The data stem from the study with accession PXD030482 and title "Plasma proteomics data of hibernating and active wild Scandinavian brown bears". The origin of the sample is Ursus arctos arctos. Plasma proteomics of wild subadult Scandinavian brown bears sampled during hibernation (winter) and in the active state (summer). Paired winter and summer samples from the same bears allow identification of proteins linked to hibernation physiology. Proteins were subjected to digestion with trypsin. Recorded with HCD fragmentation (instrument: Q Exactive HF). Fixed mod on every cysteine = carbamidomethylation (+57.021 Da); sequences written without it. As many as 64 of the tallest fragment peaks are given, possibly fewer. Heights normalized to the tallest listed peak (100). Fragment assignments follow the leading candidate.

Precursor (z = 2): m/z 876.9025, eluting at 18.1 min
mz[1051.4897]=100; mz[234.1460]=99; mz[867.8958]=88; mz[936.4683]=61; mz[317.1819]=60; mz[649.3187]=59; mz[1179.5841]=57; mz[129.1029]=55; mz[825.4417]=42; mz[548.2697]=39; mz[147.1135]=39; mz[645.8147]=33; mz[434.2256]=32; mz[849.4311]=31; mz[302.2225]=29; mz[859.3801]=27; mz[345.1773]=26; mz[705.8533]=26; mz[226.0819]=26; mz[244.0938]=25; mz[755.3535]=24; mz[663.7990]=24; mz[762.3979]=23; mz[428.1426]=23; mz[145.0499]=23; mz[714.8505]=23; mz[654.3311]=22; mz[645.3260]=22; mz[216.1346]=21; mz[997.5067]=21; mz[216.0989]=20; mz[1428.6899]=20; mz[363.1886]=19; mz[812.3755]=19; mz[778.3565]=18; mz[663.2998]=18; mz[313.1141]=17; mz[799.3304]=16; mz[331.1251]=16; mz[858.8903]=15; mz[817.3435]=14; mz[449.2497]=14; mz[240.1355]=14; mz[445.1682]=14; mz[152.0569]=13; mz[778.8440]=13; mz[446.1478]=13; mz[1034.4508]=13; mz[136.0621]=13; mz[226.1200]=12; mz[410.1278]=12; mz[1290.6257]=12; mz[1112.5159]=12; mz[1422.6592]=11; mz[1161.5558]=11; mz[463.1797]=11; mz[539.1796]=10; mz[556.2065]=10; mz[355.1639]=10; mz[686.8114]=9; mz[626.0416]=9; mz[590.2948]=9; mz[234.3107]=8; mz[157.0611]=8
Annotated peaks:
- 147.1135: y1
- 234.1460: y2
- 363.1886: y3
- 434.2256: y4
- 548.2697: y5
- 649.3187: y6
- 762.3979: y7
- 849.4311: y8
- 936.4683: y9
- 1051.4897: y10
- 1179.5841: y11
- 590.2948: y11++
- 654.3311: y12++
- 1422.6592: y13
- 755.3535: y14++
- 812.3755: y15++
- 244.0938: b2
- 331.1251: b3
- 446.1478: b4
- 817.3435: b7
- 129.1029: y1-H2O
- 216.1346: y2-H2O
- 345.1773: y3-H2O
- 1034.4508: y10-NH3
- 1161.5558: y11-H2O
- 1290.6257: y12-NH3
- 645.3260: y12-H2O++
- 645.8147: y12-NH3++
- 226.0819: b2-H2O
- 313.1141: b3-H2O
- 428.1426: b4-H2O
- 556.2065: b5-H2O
- 799.3304: b7-H2O
- 686.8114: b13-H2O++
- 216.0989: a2
- 867.8958: precursor-H2O++
- 445.1682: NSDQ internal
Top candidate: ENSDQKDSSLTNAESK (99%)
Molecular formula: C68H113N21O33; Calculated mass: 1751.7810 Da; Precursor error: +5.4 ppm; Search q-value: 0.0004; Protein: Complement component C9 (C9, A0A384C7Q7); Protein positions: 258-273